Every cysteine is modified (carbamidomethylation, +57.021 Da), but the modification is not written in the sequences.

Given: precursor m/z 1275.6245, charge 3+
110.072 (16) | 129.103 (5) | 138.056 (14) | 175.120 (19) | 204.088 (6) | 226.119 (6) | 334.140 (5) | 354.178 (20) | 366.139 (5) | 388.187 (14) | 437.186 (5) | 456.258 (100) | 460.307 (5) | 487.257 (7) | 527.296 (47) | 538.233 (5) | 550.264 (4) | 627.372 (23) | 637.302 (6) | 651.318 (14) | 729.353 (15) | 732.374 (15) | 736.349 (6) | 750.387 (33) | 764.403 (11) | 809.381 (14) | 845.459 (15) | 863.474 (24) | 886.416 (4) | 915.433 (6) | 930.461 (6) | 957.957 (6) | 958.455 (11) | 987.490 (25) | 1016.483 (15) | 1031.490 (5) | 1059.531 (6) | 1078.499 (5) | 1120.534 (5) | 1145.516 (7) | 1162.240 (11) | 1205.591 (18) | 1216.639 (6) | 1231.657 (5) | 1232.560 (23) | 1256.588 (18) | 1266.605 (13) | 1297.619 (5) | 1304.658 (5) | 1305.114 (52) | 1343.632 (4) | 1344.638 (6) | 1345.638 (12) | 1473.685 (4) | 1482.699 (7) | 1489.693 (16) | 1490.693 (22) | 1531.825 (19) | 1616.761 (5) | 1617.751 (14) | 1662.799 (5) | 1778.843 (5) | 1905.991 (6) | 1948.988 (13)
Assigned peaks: {"175.120": "y1+", "456.258": "y4+", "527.296": "y5+", "729.353": "y7+", "915.433": "y8+", "1016.483": "y9+", "1145.516": "y10+", "1232.560": "y11+", "1345.638": "y12+", "1489.693": "y14+", "1617.751": "y15+", "809.381": "y15++", "1256.588": "y24++", "1305.114": "y25++", "637.302": "b5+", "750.387": "b6+", "863.474": "b7+", "1216.639": "b10+", "736.349": "y14-H2O++", "732.374": "b6-H2O+", "845.459": "b7-H2O+", "226.119": "int(PQ)", "354.178": "int(PQQ)", "437.186": "int(CYL)", "538.233": "int(LTCY)", "1490.693": "y14+ isotope"}
Sequences that fit:
- VLTCYLLPQQPPPSLEDAGQQGSLSETWSDAPPSR (prob. 0.90)
Precursor mass error: +4.0 ppm
Matched intensity: 61%
Bond coverage: 16 of 34
Protein's organism: Homo sapiens
Measured neutral mass: 3823.852 Da

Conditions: Origin (species): Homo sapiens. Conditions of this sample: material: bladder tissue; method: LC-MS/MS, Q Exactive HF. The digestion used trypsin. The peptide ions were fragmented by HCD.